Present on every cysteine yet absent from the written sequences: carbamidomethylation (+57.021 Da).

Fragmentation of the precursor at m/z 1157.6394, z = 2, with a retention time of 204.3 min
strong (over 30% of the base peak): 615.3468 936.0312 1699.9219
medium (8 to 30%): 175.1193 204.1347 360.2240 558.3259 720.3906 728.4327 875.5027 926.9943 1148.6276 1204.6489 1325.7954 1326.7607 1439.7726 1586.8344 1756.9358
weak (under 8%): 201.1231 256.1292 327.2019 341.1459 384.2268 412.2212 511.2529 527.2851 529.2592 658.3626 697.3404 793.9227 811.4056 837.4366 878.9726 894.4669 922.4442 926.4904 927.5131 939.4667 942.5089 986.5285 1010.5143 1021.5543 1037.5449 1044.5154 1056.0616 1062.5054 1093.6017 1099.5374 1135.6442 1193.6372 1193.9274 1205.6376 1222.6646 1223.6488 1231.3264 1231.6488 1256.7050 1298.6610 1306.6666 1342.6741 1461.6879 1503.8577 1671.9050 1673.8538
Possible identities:
- AGLSDPNRPIASFLFLGPTGVGK (fair, 65%)
- AGLSDPNRPIASFIFLGPTGVGK (speculative, 20%)
I/L variants: identical fragment masses.
Explained peaks for the leading candidate: 201.12: internal LS | 204.13: y2 | 256.13: internal GPT | 360.22: y4 | 412.22: internal PTGVG | 558.33: y6 | 615.35: y7 | 720.39: b14²⁺ | 728.43: y8 | 793.92: b15²⁺ | 811.41: b8 | 875.50: y9 | 878.97: b17²⁺ | 927.51: b18²⁺ | 936.03: y18²⁺ | 1021.55: b10 | 1056.06: b21²⁺ | 1093.60: y21²⁺ | 1135.64: y11 | 1148.63: p-H2O²⁺ | 1439.77: b14 | 1503.86: y15 | 1586.83: b15 | 1699.92: b16 | 1756.94: b17

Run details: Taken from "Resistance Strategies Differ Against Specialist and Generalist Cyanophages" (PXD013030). The sample: organism: Synechococcus; treatment: cyanophage infection. Enzyme used for proteolysis: trypsin. These are HCD spectra acquired on Q Exactive.